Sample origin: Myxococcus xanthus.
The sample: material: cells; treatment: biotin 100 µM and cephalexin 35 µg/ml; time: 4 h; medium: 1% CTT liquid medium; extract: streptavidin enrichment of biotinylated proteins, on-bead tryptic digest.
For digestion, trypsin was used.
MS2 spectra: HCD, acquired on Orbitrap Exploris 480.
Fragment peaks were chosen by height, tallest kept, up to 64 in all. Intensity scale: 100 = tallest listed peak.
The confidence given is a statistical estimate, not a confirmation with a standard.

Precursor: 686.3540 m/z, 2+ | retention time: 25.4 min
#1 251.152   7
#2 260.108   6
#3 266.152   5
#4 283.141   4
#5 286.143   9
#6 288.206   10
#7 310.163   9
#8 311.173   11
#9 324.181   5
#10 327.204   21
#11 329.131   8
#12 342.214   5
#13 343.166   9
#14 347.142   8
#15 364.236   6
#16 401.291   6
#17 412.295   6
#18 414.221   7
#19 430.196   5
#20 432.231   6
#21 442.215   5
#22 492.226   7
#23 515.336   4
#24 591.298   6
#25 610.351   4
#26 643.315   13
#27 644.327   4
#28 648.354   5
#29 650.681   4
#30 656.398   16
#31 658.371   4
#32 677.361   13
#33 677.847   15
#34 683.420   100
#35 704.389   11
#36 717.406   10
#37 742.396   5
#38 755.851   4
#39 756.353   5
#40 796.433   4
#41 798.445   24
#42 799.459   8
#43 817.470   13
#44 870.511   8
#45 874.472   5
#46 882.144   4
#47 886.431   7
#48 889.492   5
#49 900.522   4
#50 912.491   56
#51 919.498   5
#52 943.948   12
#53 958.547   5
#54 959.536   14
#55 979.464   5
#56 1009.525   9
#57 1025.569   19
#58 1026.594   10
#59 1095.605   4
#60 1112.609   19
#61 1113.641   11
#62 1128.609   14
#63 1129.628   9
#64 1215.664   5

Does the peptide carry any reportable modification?
None.

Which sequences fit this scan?
AGMSLNDPANLIR - near certain

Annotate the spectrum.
{"b3": 260.108, "PAN internal": 283.141, "y2": 288.206, "b4-H2O": 329.131, "y6++": 342.214, "b4": 347.142, "y3": 401.291, "SLND internal": 430.196, "b5-H2O": 442.215, "y4": 515.336, "precursor-H2O++": 677.361, "precursor-NH3++": 677.847, "y6": 683.420, "y7": 798.445, "y8": 912.491, "y9": 1025.569, "y10": 1112.609}

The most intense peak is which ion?
m/z 683.420 corresponds to y6, i.e. the last 6 residues (PANLIR), charge 1+.

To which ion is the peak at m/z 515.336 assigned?
The signal at m/z 515.336 is annotated y4: the last 4 residues (NLIR), charge 1+.

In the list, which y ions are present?
y2, y3, y4, y6, y7, y8, y9 and y10.